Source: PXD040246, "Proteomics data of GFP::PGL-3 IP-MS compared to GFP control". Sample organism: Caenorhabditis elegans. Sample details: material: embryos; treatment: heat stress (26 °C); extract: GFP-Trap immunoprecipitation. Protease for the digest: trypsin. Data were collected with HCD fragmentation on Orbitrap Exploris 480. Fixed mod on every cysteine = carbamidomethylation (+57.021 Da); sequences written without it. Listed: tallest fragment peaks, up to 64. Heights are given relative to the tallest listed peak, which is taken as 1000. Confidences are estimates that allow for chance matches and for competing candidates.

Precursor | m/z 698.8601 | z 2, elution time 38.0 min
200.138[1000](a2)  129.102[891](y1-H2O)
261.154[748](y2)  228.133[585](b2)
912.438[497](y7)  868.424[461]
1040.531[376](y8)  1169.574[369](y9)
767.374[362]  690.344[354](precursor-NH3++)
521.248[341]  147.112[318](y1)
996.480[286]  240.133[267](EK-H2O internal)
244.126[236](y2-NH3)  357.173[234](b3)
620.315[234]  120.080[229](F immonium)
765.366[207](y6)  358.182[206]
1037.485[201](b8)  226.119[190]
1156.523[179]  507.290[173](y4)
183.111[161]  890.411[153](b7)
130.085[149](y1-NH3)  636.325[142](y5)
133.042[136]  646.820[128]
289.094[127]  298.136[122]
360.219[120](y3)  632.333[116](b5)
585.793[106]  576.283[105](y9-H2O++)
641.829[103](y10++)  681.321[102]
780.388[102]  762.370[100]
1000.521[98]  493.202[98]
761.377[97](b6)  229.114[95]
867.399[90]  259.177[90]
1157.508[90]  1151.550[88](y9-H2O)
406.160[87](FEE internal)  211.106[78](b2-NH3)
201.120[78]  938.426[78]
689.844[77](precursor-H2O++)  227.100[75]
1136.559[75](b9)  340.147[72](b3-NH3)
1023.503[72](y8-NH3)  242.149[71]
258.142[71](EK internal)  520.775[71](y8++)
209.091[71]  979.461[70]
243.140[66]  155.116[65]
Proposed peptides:
1. NLEKFEEFVNK | firm
Mods: none; Chemical formula: C64H97N15O20; Calculated mass: 1395.7034 Da; Mass error: +1.6 ppm; Matched intensity: 65%; Backbone bonds with an ion: 10 of 10; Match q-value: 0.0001; Taxon: Caenorhabditis elegans; Measured neutral mass: 1395.706 Da; Stretches of unproven order: none